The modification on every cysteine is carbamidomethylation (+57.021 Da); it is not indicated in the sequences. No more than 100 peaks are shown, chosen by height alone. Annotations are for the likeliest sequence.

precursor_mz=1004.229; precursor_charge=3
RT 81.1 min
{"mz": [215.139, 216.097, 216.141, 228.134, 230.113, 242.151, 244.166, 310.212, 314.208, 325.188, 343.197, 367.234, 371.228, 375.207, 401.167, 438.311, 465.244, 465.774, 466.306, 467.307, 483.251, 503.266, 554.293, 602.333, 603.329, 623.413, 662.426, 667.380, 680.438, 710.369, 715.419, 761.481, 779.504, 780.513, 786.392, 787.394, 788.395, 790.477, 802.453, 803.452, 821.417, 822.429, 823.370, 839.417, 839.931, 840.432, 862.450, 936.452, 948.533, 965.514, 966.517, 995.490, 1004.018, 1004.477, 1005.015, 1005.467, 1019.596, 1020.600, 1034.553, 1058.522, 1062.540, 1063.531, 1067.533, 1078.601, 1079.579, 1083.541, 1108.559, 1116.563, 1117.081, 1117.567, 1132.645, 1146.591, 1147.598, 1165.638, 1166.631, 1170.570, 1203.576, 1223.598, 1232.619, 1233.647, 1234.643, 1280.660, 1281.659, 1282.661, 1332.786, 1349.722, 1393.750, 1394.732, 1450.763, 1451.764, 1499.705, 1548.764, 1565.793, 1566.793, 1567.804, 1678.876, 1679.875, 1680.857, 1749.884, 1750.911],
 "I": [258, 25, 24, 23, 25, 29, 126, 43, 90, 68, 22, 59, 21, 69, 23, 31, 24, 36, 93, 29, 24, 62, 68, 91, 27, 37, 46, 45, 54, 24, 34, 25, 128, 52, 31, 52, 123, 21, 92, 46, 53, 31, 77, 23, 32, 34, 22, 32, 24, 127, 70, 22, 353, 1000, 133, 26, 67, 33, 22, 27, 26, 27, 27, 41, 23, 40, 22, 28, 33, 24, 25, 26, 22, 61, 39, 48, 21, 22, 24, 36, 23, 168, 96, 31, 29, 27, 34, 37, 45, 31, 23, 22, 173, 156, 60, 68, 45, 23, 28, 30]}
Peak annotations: 244.166 is y2, 375.207 is y3, 503.266 is y4, 602.333 is y5, 715.419 is y6, 802.453 is y7, 965.514 is y8, 1078.601 is y9, 1165.638 is y10, 1280.660 is y11, 1393.750 is y12, 1450.763 is y13, 1565.793 is y14, 1678.876 is y15, 839.931 is y15++, 215.139 is b2, 314.208 is b3, 623.413 is b6, 680.438 is b7, 779.504 is b8, 1332.786 is b14, 1548.764 is y14-NH3, 662.426 is b7-H2O, 216.097 is QS internal, 228.134 is VQ internal, 230.113 is SAA internal, 310.212 is LVP internal, 325.188 is PVQ internal, 343.197 is SAAL internal, 367.234 is PVLG internal, 401.167 is N(+0.98)GID internal, 466.306 is PVLGV internal, 483.251 is PVQSA internal, 554.293 is PVQSAA internal, 216.141 is b2 M+1, 467.307 is PVLGV internal M+1, 603.329 is y5 M+1, 780.513 is b8 M+1, 803.452 is y7 M+1, 840.432 is y15++ M+1, 966.517 is y8 M+1, 1166.631 is y10 M+1, 1281.659 is y11 M+1, 1282.661 is y11 M+2, 1394.732 is y12 M+1, 1451.764 is y13 M+1, 1566.793 is y14 M+1, 1567.804 is y14 M+2, 1679.875 is y15 M+1, 1680.857 is y15 M+2
Ranking:
1. TLVPVLGVPVQSAALN(+0.98)GIDSLYSIVQMPK (high)
PTMs: deamidation on N16 | Formula: C137H228N32O41S | Backbone bonds with an ion: 19 of 28 | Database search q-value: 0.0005 | Protein match: N5-carboxyaminoimidazole ribonucleotide mutase (purE, A0A6L9JJZ8) | Position in protein: 91-119 | Stretches of unproven order: T1-L2, P4-L6, P9-A14, P28-K29

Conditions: Organism: Photorhabdus laumondii. Cleaved with trypsin. Acquisition was done on Q Exactive.